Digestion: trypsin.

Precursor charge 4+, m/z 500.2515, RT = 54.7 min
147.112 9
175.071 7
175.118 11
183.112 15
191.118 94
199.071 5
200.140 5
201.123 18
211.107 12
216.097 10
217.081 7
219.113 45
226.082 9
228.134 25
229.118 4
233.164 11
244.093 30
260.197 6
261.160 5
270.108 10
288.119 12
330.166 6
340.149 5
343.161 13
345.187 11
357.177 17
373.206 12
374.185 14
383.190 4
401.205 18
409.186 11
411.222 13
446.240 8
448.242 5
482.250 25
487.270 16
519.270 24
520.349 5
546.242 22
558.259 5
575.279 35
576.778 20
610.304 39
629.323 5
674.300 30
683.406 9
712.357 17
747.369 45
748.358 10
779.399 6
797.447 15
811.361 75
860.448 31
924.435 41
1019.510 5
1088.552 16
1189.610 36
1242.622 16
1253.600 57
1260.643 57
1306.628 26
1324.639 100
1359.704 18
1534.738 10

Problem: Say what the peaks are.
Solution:
175.118 y1+
191.118 a2+
199.071 internal TD-H2O
200.140 internal LN-CO
201.123 internal EV-CO
211.107 internal EV-H2O
216.097 internal NE-CO
217.081 internal TD
219.113 b2+
226.082 internal NE-H2O
228.134 internal LN
229.118 internal EV
233.164 internal FL-CO
244.093 internal NE
261.160 internal FL
270.108 internal ATD-H2O
288.119 internal ATD
330.166 internal TDI
343.161 internal NEV
345.187 y3-CH4SO+
357.177 internal LNE
409.186 y3+
446.240 b4+
487.270 y8-CH4SO++
519.270 y8++
546.242 y4+
558.259 b5-NH3+
575.279 b5+
576.778 y9++
610.304 y5-CH4SO+
674.300 y5+
712.357 y12++
811.361 y6+
860.448 y7-CH4SO+
924.435 y7+
1019.510 y8-H2O+
1088.552 y9-CH4SO+
1189.610 y10-CH4SO+
1253.600 y10+
1260.643 y11-CH4SO+
1306.628 y11-H2O+
1324.639 y11+
1359.704 y12-CH4SO+
1534.738 y13-H2O+

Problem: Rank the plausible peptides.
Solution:
1. AFLNEVATDIIHQHSM(ox)R 0.99

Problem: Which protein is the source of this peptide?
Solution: ABC transporter domain-containing protein (SMACR_00638, A0A8S8ZE05), residues 422 to 438.

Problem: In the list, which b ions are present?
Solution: b2, b4 and b5.

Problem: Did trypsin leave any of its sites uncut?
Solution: No missed cleavages.

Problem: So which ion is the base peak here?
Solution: The peak at m/z 1324.639 is assigned to y11+, which represents the last 11 residues (ATDIIHQHSMR), charge 1+.